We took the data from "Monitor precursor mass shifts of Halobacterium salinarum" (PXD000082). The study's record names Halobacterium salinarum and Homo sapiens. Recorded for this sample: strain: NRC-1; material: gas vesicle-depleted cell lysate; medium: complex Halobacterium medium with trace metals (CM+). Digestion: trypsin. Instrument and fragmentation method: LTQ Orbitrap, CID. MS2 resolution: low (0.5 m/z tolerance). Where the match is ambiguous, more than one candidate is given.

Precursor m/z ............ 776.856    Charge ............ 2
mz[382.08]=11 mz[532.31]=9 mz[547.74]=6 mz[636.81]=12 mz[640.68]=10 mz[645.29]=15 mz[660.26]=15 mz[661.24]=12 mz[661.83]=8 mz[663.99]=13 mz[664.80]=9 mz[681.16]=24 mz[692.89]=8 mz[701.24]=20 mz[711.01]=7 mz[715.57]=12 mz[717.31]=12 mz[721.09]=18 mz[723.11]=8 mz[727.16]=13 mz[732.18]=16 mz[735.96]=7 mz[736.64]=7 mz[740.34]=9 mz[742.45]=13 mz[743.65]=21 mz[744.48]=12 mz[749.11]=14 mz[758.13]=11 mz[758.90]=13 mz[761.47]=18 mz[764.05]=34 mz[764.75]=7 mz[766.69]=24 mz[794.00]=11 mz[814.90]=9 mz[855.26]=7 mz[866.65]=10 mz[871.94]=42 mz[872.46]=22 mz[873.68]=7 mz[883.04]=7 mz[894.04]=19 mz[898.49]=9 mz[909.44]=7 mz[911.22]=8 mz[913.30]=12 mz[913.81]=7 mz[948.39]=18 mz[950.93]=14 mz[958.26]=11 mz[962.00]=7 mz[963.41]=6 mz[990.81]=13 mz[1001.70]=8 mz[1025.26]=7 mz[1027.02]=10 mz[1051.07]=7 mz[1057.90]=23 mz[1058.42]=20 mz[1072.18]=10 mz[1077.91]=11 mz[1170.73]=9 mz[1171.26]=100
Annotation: none
Top hit: unidentified